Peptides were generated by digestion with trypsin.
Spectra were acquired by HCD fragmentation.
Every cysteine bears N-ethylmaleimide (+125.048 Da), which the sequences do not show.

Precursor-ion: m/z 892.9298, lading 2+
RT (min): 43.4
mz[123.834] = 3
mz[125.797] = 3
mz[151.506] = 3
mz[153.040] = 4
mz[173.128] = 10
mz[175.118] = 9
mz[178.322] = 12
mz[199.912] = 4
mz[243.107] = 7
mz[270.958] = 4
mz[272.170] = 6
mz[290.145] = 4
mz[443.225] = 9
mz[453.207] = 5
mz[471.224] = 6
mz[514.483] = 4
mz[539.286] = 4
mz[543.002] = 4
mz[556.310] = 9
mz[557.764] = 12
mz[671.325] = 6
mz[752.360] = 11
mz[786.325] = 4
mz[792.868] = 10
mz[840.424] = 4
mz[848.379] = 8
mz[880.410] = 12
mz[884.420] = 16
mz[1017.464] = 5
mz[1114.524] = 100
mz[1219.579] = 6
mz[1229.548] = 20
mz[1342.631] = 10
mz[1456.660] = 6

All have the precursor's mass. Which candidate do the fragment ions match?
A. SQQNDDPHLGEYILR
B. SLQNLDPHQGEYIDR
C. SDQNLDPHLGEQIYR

Select B (SLQNLDPHQGEYIDR).

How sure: 99%
Assignments: {"y1": 175.118, "y2": 290.145, "y6": 752.360, "y7": 880.410, "y8": 1017.464, "y9": 1114.524, "y9^2+": 557.764, "y10": 1229.548, "y11": 1342.631, "y12": 1456.660, "y13^2+": 792.868, "b4": 443.225, "b5": 556.310, "b6": 671.325, "b11": 1219.579, "b5-NH3": 539.286, "a2": 173.128, "p-NH3^2+": 884.420, "internal-QN": 243.107}